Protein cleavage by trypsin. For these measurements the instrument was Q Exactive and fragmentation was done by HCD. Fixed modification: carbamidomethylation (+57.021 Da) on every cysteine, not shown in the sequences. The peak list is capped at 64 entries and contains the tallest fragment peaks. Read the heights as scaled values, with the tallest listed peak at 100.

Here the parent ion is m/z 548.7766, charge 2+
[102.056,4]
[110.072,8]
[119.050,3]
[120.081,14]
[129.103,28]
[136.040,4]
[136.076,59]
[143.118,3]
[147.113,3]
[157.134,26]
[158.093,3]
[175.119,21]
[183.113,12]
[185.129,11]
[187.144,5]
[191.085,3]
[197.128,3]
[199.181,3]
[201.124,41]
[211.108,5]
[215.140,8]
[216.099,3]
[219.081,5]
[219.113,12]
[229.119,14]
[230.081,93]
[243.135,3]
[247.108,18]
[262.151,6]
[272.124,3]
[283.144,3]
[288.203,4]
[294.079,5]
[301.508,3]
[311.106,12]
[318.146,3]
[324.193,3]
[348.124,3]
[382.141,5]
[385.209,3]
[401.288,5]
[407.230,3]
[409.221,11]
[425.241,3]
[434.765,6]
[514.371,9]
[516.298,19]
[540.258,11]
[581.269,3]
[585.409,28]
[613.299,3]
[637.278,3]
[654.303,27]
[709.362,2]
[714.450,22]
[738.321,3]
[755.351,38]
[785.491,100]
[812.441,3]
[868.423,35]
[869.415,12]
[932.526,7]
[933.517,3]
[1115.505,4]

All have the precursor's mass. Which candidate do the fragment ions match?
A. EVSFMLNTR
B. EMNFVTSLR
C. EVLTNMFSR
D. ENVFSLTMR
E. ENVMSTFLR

C fits best. A count of matched b and y ions gives 3 for A, 2 for B, 7 for C, 1 for D and 2 for E.

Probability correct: 99%
Explained peaks:
102.056  a1
120.081  Imm-F
158.093  y1-17
175.119  y1
201.124  a2
211.108  b2-18
229.119  b2
262.151  y2
324.193  b3-18
409.221  y3
425.241  b4-18
540.258  y4
637.278  y5-17
654.303  y5
738.321  y6-17
755.351  y6